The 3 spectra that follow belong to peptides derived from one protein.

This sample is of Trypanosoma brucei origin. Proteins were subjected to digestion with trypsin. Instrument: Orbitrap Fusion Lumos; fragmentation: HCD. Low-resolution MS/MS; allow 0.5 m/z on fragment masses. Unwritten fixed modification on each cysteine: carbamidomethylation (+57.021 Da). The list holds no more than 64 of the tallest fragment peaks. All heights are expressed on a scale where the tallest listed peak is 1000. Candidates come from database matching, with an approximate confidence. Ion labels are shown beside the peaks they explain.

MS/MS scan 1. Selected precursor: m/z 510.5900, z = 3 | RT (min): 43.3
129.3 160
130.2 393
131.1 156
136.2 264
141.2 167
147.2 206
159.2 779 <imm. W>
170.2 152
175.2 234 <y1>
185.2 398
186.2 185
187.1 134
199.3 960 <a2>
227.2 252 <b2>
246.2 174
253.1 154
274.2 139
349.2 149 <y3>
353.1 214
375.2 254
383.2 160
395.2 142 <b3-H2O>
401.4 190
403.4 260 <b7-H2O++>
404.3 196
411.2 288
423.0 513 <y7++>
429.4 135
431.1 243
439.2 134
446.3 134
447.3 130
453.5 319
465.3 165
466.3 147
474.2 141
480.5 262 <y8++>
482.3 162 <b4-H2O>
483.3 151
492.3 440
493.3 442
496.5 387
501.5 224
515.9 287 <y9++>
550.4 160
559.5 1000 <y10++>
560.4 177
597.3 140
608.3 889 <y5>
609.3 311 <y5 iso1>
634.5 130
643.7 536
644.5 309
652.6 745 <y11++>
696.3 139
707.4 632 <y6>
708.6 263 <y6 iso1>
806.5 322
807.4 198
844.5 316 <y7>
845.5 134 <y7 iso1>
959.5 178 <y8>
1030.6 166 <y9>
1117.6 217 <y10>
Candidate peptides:
1. LLWSADHVVCSSR: 0.99

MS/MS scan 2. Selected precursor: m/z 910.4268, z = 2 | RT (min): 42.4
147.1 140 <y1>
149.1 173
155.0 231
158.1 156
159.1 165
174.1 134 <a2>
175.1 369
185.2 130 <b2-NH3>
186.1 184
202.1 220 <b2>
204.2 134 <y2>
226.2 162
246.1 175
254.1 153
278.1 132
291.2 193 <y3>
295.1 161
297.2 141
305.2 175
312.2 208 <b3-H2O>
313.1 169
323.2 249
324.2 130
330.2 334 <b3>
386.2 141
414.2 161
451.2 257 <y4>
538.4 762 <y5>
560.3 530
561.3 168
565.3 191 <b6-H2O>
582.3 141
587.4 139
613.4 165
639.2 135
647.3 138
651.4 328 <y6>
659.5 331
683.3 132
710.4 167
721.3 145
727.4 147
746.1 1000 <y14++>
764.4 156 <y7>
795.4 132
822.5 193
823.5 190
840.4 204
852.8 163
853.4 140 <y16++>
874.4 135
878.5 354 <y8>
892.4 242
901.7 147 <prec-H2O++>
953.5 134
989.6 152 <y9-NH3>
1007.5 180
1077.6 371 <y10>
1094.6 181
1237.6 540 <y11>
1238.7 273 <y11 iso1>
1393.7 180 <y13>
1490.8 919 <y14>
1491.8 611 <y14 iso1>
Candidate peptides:
1. NSQPGVCAQNLLSCSGK: 0.99

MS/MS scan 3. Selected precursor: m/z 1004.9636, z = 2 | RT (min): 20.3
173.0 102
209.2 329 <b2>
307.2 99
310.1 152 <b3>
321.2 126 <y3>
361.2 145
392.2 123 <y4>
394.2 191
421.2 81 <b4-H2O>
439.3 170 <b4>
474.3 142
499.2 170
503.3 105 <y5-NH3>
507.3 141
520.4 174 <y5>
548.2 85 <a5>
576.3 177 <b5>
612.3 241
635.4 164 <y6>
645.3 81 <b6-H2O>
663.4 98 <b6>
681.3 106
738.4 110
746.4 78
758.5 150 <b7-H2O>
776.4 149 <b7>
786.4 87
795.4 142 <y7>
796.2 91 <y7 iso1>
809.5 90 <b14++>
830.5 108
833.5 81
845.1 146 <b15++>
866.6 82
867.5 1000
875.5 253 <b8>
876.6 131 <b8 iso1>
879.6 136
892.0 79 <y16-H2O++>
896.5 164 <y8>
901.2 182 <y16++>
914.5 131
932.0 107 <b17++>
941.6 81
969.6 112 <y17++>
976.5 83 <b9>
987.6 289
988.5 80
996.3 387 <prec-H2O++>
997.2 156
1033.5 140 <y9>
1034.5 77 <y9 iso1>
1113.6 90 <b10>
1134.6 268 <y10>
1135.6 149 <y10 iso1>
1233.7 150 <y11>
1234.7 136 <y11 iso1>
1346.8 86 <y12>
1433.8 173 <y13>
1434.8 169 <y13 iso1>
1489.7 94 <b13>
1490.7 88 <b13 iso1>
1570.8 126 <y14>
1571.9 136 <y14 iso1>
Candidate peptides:
1. AHTEHSLVTHTCDQASSK: 0.99

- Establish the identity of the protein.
  Uncharacterized protein (Tb03.25B21.30, Q57XK5).

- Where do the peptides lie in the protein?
  NSQPGVCAQNLLSCSGK (63-79), AHTEHSLVTHTCDQASSK (1004-1021), LLWSADHVVCSSR (1126-1138).

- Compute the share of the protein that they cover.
  The covered part amounts to 48 of 1163 residues (4%).